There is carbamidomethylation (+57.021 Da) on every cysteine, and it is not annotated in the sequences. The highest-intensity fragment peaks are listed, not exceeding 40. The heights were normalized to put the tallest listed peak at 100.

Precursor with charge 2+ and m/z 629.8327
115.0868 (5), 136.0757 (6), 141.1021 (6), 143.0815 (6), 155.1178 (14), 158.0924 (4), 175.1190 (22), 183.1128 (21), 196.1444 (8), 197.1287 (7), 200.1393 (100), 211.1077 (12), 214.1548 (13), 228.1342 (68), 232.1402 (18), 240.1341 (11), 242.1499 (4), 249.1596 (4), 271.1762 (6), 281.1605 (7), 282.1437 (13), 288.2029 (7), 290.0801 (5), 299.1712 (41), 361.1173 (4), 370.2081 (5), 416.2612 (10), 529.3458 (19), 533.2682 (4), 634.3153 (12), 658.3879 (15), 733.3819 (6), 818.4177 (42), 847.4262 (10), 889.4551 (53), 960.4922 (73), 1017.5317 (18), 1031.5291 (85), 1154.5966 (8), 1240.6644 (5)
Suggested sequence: NLAAACEIQLR [99%]
Calculated mass: 1257.6500 Da | Backbone bonds with an ion: 9 of 10 | Precursor neutral mass: 1257.651 Da | Residues the ladder does not order: N1-L2
Labelled peaks:
m/z 200.14: a2
m/z 1031.53: y9
m/z 960.49: y8
m/z 228.13: b2
m/z 889.46: y7
m/z 818.42: y6
m/z 299.17: b3
m/z 175.12: y1
m/z 529.35: y4
m/z 658.39: y5
m/z 214.15: internal-IQ-CO
m/z 282.14: b3-NH3
m/z 211.11: b2-NH3
m/z 416.26: y3
m/z 281.16: b3-H2O
m/z 288.20: y2
m/z 143.08: internal-AA
m/z 271.18: a3
m/z 370.21: b4
m/z 115.09: internal-AA-CO
m/z 290.08: internal-CE
m/z 242.15: internal-IQ
m/z 361.12: internal-ACE
m/z 158.09: y1-NH3

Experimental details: The study covers Spodoptera frugiperda and Trichoplusia ni. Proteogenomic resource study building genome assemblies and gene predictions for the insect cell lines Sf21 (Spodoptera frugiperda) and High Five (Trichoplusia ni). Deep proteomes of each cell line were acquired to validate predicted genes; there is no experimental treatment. The sample: strain: Sf21; material: cells; extract: tryptic peptides, high pH reversed-phase prefractionated; method: MaxQuant Andromeda peak list, HCD FTMS. Peptides were generated by digestion with trypsin. Peaks come from MaxQuant's processed lists, in which most multiply charged fragments are given as 1+.